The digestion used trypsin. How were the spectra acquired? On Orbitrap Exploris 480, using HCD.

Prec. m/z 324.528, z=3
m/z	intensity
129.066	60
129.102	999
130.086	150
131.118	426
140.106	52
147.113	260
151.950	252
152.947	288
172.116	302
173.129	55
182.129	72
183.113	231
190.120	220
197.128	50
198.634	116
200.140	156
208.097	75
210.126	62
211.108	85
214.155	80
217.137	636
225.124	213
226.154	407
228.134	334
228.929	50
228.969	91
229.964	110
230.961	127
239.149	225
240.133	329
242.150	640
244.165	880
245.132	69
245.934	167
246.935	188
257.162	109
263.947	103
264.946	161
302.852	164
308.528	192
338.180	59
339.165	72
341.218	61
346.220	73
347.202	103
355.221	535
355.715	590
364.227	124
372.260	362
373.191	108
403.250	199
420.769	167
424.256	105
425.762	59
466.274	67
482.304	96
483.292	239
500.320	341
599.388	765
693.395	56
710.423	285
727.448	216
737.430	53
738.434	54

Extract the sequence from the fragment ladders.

Neutral precursor mass: 970.562 Da, from m/z 324.528 at charge 3+.

The y series is read from the C-terminus and starts from water plus a proton (19.018):
y1 147.113: +128.095 = K
y2 244.165: +97.052 = P
y3 372.260: +128.095 = K
y4 500.320: +128.060 = Q
y5 599.388: +99.068 = V
y6 727.448: +128.060 = Q
From the last y ion up to MH+: 244.12 = a gap that could be F + P, or L/I + M

b ladder (N-terminus first), start = proton (1.007):
b2 245.132: +244.125 = a gap that could be F + P, or L/I + M
b3 373.191: +128.059 = Q

That gives (244.125 Da)QVQKPK; these steps do not settle the rest.

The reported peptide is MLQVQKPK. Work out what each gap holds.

Gap 244.125 -> ML (244.125)
Peptide mass: 970.563 Da (calculated).

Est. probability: 0.99
Assignments: 129.102 -> y1-H2O, 130.086 -> y1-NH3, 147.113 -> y1, 200.140 -> int(QV-CO), 217.137 -> a2, 226.154 -> y2-H2O, 228.134 -> int(QV), 242.150 -> y4-NH3^2, 244.165 -> y2, 245.132 -> b2, 257.162 -> int(QK), 341.218 -> int(LQV), 355.715 -> y6-NH3^2, 364.227 -> y6^2, 372.260 -> y3, 373.191 -> b3, 420.769 -> y7^2, 483.292 -> y4-NH3, 500.320 -> y4, 599.388 -> y5, 710.423 -> y6-NH3, 727.448 -> y6